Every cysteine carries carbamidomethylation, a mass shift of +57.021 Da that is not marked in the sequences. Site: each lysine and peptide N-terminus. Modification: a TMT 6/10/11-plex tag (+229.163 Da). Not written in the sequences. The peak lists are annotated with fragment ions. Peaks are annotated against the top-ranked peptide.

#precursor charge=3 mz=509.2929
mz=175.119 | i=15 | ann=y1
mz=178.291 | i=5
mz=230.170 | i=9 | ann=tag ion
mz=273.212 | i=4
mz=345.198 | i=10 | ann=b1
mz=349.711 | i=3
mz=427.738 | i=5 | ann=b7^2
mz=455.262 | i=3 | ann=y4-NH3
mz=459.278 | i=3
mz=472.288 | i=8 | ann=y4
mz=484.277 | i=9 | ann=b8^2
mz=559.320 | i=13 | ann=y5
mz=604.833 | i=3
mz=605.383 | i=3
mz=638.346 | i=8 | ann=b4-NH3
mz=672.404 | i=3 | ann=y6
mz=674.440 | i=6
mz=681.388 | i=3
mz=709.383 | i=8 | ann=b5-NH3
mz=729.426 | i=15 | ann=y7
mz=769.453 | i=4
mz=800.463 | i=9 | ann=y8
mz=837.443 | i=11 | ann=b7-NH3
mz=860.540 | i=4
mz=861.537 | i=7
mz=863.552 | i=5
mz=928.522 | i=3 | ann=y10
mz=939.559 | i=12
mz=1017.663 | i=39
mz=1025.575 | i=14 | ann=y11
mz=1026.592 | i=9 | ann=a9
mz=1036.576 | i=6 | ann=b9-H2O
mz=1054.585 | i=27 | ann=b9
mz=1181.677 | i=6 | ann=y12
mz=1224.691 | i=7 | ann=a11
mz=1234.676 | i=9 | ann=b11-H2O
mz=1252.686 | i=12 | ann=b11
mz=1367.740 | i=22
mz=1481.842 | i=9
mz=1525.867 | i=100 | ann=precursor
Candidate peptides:
#1 DRPGAAGISPTVR - high
Modified residues: only the fixed ones
Elemental formula: C62[13C]4H113N20[15N]O20
Bonds covered: 10 of 12
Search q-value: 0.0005
Source protein: Ral guanine nucleotide dissociation stimulator-like 3 (Rgl3, Q3UYI5)
Position in protein: 281-293
Order not fixed by the main ion series: G4-A5, P10-T11

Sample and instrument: Sample origin: Mus musculus. The digest was prepared with trypsin. The spectra were recorded on Orbitrap Fusion Lumos. Charge deconvolution was applied to those fragments whose charge was readable.